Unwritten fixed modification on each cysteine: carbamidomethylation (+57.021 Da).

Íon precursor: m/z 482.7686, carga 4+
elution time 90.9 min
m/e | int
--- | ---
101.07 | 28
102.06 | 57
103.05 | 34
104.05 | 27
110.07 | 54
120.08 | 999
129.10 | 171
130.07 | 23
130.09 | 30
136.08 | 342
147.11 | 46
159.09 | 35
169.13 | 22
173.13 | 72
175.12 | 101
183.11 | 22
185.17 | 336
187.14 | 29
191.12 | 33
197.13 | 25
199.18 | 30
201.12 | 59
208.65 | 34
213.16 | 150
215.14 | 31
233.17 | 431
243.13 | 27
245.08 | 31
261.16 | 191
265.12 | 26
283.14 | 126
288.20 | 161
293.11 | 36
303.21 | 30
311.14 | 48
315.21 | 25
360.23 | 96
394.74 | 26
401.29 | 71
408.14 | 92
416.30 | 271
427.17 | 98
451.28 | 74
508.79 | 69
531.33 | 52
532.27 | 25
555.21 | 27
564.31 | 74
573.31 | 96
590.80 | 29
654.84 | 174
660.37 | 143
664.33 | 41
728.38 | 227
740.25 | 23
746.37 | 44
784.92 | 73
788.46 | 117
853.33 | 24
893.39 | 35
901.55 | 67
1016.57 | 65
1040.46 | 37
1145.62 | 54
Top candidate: VLFLFYEDLKEDIRK
Posterior probability: 99%
Also possible: none
Molecular formula: C92H142N20O25
Theoretical neutral mass: 1927.0455 Da
Mass error: -0.1 ppm
Protein's organism: Homo sapiens
Order not shown by the fragments: V1-L2
Matched peaks:
* 102.06 = immonium E
* 120.08 = immonium F
* 129.10 = y1-H2O
* 130.09 = y1-NH3
* 136.08 = immonium Y
* 147.11 = y1
* 185.17 = a2
* 208.65 = y3++
* 213.16 = b2
* 233.17 = internal-LF-CO
* 245.08 = internal-ED
* 261.16 = internal-LF
* 265.12 = internal-YE-CO
* 283.14 = internal-FY-CO
* 293.11 = internal-YE
* 303.21 = y2
* 311.14 = internal-FY
* 360.23 = b3
* 394.74 = y6++
* 408.14 = internal-YED
* 416.30 = y3
* 451.28 = y7++
* 508.79 = y8++
* 531.33 = y4
* 555.21 = internal-FYED
* 564.31 = y9-H2O++
* 573.31 = y9++
* 654.84 = y10++
* 660.37 = y5
* 728.38 = y11++
* 784.92 = y12++
* 788.46 = y6
* 901.55 = y7
* 1016.57 = y8
* 1145.62 = y9

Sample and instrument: Sample origin: Homo sapiens. Recorded for this sample: material: bladder tissue; method: LC-MS/MS, Q Exactive HF. Digestion: trypsin. Fragmented using HCD.